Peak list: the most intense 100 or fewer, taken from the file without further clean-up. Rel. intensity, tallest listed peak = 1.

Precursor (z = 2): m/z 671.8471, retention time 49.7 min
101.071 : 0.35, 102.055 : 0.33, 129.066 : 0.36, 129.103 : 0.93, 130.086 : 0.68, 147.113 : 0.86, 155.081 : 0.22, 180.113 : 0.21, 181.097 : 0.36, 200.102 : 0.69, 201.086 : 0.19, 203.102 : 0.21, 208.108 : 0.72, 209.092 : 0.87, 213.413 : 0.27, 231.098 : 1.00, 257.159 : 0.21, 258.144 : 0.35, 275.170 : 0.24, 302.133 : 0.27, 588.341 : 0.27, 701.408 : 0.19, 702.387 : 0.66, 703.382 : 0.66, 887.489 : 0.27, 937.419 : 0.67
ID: QPTEADLAELQK (90%)
Modified residues: none | Elemental formula: C57H95N15O22 | Monoisotopic mass: 1341.6776 Da | Error: +1.5 ppm | Bond coverage: 5 of 11 | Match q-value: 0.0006 | Neutral mass: 1341.680 Da
Marked peaks: [(101.071, "a(1)"), (102.055, "Imm-E"), (129.103, "y(1)-H2O"), (130.086, "y(1)-NH3"), (147.113, "y(1)"), (201.086, "internal EA"), (203.102, "internal TE-CO"), (208.108, "b(2)-H2O"), (209.092, "b(2)-NH3"), (231.098, "internal TE"), (257.159, "y(2)-H2O"), (258.144, "y(2)-NH3"), (275.170, "y(2)"), (302.133, "internal TEA"), (588.341, "y(5)"), (701.408, "y(6)"), (887.489, "y(8)"), (937.419, "b(9)-H2O")]

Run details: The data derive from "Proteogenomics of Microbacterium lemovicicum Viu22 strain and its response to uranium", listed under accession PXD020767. Species sampled: Microbacterium sp. LEw-1055. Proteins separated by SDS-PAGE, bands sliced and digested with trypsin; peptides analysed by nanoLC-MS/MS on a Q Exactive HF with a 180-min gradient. Conditions of this sample: strain: Viu22. The digestion used trypsin. What were the spectra measured on? Q Exactive HF.